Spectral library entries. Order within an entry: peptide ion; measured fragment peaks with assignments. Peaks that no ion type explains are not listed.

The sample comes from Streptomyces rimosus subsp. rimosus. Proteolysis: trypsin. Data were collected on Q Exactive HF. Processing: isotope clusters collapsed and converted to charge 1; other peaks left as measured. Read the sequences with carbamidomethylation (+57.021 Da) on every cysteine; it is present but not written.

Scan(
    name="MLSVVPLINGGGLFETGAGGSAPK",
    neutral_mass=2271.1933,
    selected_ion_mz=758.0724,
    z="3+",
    msms=[(183.150,31,"int. PL-CO"),(187.108,13,"int. SV"),(201.124,15,"int. LS"),(211.145,47,"int. PL"),(217.137,51,"a2"),(244.166,58,"y2"),(245.132,32,"b2"),(277.120,20,"int. FE"),(286.175,20,"int. SVV"),(314.154,49,"b3-H2O"),(315.202,13,"y3"),(324.228,18,"int. PLI"),(332.164,17,"b3"),(413.223,59,"b4-H2O"),(431.232,21,"b4"),(438.274,17,"int. PLIN"),(512.293,14,"b5-H2O"),(516.280,40,"y6"),(530.303,21,"b5"),(587.317,19,"y7"),(745.387,90,"y9"),(856.419,19,"y10-H2O"),(874.429,83,"y10"),(1021.498,100,"y11"),(1138.627,14,"b12"),(1191.612,15,"y13"),(1248.625,13,"y14"),(1305.655,37,"y15"),(1419.687,33,"y16"),(1724.898,21,"y19-H2O"),(1742.910,19,"y19")]
)
Certainty: 99%

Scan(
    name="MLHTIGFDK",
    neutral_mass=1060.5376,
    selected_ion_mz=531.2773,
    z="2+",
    msms=[(74.061,8,"imm(T)"),(84.082,20,"imm(K-NH3)"),(86.097,100,"imm(L/I)"),(104.054,10,"imm(M)"),(110.072,62,"imm(H)"),(120.082,14,"imm(F)"),(129.103,31,"y1-H2O"),(130.087,11,"y1-NH3"),(147.113,29,"y1"),(217.138,8,"a2"),(262.140,6,"y2"),(680.364,8,"y6"),(799.412,12,"y7-H2O"),(817.422,21,"y7")]
)
Certainty: 98%